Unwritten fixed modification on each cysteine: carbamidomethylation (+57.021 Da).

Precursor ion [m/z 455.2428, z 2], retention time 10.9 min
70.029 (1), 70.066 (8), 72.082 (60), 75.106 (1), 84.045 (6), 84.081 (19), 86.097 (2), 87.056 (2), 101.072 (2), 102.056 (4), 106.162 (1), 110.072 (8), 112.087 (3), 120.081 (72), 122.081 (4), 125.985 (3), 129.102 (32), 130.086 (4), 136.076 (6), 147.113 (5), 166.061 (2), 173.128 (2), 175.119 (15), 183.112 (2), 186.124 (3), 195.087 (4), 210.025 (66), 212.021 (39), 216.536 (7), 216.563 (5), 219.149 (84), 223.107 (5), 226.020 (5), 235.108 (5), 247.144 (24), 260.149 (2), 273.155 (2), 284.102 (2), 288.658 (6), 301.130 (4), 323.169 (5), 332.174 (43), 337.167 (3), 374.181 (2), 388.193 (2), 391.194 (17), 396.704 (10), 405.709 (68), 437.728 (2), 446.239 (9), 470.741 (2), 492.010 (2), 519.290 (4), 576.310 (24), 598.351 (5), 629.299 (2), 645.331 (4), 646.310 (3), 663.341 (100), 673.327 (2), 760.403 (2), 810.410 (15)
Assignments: [(175.119, "y1"), (576.310, "y5"), (288.658, "y5^2"), (663.341, "y6"), (332.174, "y6^2"), (810.410, "y7"), (405.709, "y7^2"), (247.144, "b2"), (391.194, "b4"), (519.290, "b5"), (260.149, "b5^2"), (645.331, "y6-H2O"), (646.310, "y6-NH3"), (323.169, "y6-H2O^2"), (396.704, "y7-H2O^2"), (219.149, "a2"), (446.239, "p-H2O^2"), (186.124, "GK internal"), (235.108, "FS internal"), (273.155, "SGK internal"), (72.082, "Imm-V"), (84.045, "Imm-E-H2O"), (84.081, "Imm-K-NH3"), (102.056, "Imm-E"), (112.087, "Imm-R-NH3"), (120.081, "Imm-F")]
Peptide matches:
  VFSGKSER	very high, 99%
PTMs: none; Formula: C39H64N12O13; Theoretical neutral mass: 908.4716 Da; Matched intensity: 71%; Backbone bonds with an ion: 6 of 7; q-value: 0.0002; Protein: Heterogeneous nuclear ribonucleoprotein L (HNRNPL, P14866); Protein positions: 534-541; Organism: Homo sapiens; Residues whose order the peaks leave open: S6-E7

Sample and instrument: Organism of origin: Homo sapiens. Protease for the digest: trypsin.